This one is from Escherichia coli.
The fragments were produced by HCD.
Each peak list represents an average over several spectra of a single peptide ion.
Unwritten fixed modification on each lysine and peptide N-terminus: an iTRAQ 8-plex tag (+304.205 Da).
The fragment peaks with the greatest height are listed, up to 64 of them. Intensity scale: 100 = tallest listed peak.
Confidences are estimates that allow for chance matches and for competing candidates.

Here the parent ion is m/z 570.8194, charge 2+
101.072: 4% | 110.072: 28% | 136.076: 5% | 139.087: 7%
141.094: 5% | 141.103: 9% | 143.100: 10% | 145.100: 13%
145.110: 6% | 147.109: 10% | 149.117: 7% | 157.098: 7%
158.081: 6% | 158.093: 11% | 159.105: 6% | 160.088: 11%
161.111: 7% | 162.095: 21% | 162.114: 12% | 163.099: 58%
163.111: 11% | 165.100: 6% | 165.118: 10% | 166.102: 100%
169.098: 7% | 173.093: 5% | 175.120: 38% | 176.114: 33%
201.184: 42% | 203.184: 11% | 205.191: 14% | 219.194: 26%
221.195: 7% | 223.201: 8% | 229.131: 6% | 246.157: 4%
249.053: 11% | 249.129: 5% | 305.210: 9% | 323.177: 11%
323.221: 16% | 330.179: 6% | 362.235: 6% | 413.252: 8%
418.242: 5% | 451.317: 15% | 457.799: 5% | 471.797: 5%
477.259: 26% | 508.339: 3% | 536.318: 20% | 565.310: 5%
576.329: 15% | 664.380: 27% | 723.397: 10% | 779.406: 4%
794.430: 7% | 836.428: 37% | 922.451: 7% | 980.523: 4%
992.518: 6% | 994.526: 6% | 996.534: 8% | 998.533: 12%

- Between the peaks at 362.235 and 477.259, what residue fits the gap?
  The distance between the peaks is 115.024, which fits the residue mass of aspartate (D), 115.027.

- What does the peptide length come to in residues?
  Its length is 8 residues.

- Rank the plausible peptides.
  GDVFATAR
Confidence in the match: 0.99

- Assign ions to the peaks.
  175.120	y1+
664.380	y6+
477.259	b2+
576.329	b3+
158.093	y1-NH3+
723.397	b4+
305.210	tag ion
794.430	b5+
229.131	y2-NH3+
330.179	y3-NH3+
362.235	b1+
565.310	y5+
418.242	y4+
246.157	y2+
779.406	y7+

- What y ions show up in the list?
  y1, y2, y4, y5, y6 and y7.